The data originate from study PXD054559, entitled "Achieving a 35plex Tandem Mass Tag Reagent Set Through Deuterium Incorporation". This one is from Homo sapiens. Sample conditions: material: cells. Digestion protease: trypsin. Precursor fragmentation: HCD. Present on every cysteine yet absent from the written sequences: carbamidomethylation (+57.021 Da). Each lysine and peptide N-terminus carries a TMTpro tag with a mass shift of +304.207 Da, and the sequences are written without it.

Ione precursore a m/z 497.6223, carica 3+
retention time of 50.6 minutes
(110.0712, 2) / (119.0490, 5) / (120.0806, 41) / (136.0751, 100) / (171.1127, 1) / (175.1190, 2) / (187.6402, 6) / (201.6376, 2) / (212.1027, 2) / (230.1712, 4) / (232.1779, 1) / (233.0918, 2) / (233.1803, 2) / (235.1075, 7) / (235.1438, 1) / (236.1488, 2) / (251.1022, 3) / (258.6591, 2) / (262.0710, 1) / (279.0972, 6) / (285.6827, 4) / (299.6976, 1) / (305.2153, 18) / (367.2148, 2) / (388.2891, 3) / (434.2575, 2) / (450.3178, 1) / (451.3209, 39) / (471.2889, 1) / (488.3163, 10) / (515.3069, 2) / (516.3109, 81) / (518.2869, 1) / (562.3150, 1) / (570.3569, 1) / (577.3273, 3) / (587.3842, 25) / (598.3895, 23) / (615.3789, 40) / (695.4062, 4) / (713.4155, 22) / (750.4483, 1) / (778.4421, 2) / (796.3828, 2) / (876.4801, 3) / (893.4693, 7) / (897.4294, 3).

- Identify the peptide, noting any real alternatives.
  PNVYDFK [0.98]

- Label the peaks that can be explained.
  120.08 (Imm-F), 136.08 (Imm-Y), 251.10 (internal-YD-CO), 279.10 (internal-YD), 299.70 (y2++), 305.22 (intact tag), 451.32 (y1), 488.32 (a2), 516.31 (b2), 587.38 (a3), 598.39 (y2), 615.38 (b3), 695.41 (y3-H2O), 713.42 (y3), 750.45 (a4), 778.44 (b4), 876.48 (y4), 893.47 (b5)

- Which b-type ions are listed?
  b2, b3, b4 and b5.

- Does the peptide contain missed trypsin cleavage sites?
  No missed sites.